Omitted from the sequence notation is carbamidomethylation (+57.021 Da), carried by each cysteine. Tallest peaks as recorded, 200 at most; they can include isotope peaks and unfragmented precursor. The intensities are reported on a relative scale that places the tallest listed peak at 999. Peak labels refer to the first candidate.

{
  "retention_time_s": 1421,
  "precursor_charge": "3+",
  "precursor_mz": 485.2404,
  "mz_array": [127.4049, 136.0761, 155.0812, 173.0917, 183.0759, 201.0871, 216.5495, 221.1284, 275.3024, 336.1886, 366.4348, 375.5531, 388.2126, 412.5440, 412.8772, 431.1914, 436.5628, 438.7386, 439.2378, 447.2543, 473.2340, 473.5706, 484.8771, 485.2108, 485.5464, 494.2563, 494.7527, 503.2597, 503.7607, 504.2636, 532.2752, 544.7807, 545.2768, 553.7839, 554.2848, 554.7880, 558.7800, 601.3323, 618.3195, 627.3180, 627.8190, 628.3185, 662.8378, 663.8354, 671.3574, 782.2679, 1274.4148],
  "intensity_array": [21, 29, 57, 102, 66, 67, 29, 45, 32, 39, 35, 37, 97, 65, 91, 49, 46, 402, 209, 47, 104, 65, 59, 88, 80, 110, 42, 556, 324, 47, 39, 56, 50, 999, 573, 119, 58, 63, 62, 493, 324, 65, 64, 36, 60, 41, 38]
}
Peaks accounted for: 388.2126 y6++ | 438.7386 y7++ +T | 503.2597 y8++ +E | 553.7839 y9++ +T | 627.3180 y10++ +F | 662.8378 y11++ +A | 201.0871 b2+ +EA | 671.3574 y5-NH3+ | 336.1886 y5-NH3++ | 494.2563 y8-H2O++ | 544.7807 y9-H2O++ | 183.0759 b2-H2O+ | 431.1914 b4-H2O+ | 173.0917 a2+ | 136.0761 immonium Y | 439.2378 y7++ isotope | 503.7607 y8++ isotope | 504.2636 y8++ 2nd isotope | 554.2848 y9++ isotope | 554.7880 y9++ 2nd isotope | 627.8190 y10++ isotope | 628.3185 y10++ 2nd isotope
Likeliest peptide: EAFTETSPYRPR
Conf.: 99%
Modifications: none | Formula: C64H96N18O21 | Share of listed intensity explained: 78% | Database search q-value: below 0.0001 | Precursor neutral mass: 1452.699 Da | Termini: one end was not made by the enzyme

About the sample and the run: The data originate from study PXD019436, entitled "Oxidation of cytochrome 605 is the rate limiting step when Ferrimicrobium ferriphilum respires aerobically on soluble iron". Source species: Ferrimicrobium acidiphilum DSM 19497. Conditions of this sample: strain: DSM 19497; material: cells. enzyme=trypsin. The mass spectrometer used was Orbitrap Fusion, with HCD as the fragmentation method.